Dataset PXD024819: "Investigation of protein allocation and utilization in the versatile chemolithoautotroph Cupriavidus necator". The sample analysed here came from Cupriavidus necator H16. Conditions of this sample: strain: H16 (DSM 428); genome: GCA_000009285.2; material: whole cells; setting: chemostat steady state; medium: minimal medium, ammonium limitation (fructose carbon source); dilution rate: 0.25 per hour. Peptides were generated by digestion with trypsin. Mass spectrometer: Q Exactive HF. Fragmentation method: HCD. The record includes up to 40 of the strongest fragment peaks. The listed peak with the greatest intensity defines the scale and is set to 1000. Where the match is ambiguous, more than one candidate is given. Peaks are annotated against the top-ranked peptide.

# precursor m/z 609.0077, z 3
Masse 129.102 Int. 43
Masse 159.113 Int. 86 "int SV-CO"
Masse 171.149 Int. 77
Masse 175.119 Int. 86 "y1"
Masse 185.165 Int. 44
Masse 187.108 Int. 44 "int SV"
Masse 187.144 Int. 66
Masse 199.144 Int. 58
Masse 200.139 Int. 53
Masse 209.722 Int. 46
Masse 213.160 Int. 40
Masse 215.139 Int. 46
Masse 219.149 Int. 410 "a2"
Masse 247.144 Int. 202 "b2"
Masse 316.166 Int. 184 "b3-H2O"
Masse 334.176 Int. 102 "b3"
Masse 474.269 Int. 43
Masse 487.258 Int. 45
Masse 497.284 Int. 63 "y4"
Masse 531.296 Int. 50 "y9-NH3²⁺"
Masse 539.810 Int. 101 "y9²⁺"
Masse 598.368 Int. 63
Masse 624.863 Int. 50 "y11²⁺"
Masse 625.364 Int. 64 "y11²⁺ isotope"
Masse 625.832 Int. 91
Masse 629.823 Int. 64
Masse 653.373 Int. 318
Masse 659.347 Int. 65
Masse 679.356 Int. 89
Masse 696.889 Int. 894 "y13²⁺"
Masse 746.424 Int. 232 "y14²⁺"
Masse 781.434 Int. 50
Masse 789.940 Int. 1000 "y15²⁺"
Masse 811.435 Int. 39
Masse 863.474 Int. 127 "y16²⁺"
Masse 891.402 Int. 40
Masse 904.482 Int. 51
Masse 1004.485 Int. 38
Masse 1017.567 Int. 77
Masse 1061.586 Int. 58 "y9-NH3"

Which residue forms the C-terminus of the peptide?
R (arginine).

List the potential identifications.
{"VFSVSGGLPLSQRPPQR": 0.98}

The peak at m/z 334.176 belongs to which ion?
The signal at m/z 334.176 is annotated b3: the first 3 residues (VFS), charge 1+.

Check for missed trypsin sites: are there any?
No missed sites.

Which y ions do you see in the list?
y1, y4, y9, y11, y13, y14, y15 and y16.

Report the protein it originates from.
2-hydroxychromene-2-carboxylate isomerase (H16_A3134, Q0K712), residues 44 to 60.